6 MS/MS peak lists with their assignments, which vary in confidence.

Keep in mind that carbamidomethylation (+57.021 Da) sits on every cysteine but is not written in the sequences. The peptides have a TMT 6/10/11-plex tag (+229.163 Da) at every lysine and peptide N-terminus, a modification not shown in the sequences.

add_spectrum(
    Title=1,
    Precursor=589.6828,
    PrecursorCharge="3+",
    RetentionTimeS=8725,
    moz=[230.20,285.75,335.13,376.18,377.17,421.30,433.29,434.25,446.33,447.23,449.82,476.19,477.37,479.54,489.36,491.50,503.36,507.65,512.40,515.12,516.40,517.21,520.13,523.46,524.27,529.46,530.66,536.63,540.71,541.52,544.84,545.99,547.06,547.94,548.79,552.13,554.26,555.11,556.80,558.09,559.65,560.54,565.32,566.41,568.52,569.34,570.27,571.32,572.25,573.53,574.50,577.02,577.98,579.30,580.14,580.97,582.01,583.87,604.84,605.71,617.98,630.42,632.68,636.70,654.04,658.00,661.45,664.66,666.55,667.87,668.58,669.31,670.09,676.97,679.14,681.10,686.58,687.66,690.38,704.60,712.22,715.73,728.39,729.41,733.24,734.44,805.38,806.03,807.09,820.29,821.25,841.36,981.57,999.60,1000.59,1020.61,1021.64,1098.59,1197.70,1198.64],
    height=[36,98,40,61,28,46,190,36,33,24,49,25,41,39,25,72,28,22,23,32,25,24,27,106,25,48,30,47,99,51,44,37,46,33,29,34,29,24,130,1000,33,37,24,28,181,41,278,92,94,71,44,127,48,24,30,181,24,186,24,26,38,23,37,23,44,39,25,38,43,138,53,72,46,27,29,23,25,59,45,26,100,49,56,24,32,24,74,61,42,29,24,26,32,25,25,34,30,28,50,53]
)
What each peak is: no assignments
Proposed peptide: no confident match

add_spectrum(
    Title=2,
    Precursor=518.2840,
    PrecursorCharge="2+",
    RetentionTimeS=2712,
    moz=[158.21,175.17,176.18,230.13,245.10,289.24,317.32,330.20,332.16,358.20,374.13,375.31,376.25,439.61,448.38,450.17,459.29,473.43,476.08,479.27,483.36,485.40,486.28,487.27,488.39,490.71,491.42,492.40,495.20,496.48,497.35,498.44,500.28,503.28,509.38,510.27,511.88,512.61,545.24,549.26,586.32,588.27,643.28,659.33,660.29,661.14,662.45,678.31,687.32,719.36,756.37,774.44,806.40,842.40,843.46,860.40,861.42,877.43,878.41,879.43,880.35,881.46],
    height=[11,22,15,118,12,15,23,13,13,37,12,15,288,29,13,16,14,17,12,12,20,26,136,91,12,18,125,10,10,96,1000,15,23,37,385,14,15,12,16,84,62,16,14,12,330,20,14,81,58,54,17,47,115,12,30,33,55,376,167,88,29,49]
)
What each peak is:
m/z 175.17: y1 +R
m/z 549.26: y5
m/z 678.31: y6 +E
m/z 358.20: b1 +Q
m/z 487.27: b2 +E
m/z 586.32: b3 +V
m/z 687.32: b4 +T
m/z 774.44: b5 +S
m/z 861.42: b6 +S
m/z 660.29: y6-H2O
m/z 843.46: b6-H2O
m/z 509.38: parent-H2O^2+
m/z 488.39: b2 iso1
m/z 661.14: y6-H2O iso1
Proposed peptide: QEVTSSR
Match probability: 0.90
Modifications: only the fixed ones
Error: -2.4 ppm

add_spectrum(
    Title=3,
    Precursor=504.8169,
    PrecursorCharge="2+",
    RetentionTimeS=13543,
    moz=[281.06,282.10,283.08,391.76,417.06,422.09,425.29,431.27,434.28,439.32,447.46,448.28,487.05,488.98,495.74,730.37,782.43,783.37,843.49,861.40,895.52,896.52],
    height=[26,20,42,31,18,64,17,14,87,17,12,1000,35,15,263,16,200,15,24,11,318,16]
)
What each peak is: no assignments
Proposed peptide: no confident match

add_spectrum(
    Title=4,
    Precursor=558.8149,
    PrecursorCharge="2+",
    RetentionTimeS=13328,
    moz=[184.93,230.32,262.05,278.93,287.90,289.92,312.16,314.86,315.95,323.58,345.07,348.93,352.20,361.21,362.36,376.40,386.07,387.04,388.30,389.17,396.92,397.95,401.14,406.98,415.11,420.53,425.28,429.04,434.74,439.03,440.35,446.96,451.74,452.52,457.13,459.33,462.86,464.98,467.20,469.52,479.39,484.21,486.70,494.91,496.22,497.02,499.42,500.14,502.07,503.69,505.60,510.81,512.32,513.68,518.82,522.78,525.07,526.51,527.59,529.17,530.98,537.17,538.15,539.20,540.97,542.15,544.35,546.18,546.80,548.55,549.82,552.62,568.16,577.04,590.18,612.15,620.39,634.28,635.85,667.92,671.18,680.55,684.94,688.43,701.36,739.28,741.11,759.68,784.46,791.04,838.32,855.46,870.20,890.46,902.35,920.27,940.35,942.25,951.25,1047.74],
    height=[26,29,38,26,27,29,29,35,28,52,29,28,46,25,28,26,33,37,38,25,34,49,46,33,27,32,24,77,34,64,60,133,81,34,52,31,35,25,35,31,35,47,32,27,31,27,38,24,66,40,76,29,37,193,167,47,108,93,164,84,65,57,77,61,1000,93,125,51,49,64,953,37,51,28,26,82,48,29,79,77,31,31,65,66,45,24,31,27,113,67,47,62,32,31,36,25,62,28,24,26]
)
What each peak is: no assignments
Proposed peptide: no peptide assigned

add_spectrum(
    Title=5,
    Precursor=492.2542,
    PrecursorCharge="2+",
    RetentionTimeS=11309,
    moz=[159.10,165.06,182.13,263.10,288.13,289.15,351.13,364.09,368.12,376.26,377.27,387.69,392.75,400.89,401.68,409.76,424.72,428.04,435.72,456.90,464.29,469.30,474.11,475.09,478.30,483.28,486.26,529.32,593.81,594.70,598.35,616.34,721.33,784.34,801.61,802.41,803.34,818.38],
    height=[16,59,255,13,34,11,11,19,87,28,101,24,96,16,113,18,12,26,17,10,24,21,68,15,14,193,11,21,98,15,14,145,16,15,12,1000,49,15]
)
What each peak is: no assignments
Proposed peptide: not identified

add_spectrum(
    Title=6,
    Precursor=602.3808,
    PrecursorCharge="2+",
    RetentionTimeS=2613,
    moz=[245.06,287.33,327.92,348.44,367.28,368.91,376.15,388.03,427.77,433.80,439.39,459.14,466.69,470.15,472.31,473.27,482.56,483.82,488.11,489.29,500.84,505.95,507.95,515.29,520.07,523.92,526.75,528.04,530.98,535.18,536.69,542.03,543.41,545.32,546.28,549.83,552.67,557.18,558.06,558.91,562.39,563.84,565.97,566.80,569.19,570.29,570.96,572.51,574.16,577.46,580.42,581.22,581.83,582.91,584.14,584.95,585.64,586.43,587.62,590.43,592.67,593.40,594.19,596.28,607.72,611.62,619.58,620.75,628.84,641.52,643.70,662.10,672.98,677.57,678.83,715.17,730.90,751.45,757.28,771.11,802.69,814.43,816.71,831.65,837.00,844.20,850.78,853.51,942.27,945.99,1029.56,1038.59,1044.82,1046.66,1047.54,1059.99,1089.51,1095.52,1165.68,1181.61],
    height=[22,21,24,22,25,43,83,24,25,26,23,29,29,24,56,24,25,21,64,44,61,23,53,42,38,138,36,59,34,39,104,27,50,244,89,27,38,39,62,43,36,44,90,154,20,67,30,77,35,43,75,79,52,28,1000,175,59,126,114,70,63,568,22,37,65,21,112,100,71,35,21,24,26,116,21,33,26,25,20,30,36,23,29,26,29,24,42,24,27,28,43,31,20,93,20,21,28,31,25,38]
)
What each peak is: no assignments
Proposed peptide: unidentified

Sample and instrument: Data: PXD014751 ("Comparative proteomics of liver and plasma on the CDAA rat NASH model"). The sample material stems from Rattus norvegicus. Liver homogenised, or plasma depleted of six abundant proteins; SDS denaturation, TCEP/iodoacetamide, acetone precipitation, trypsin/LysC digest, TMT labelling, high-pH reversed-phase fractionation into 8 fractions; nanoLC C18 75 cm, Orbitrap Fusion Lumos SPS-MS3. Sample conditions: strain: Han Wistar (RjHan:WI); time: 12 weeks on diet; diet: CDAA and CSAA animals mixed in one TMT plex. Digestion enzyme: trypsin. Spectra were recorded on Orbitrap Fusion Lumos using CID fragmentation. Low-resolution MS/MS; allow 0.5 m/z on fragment masses.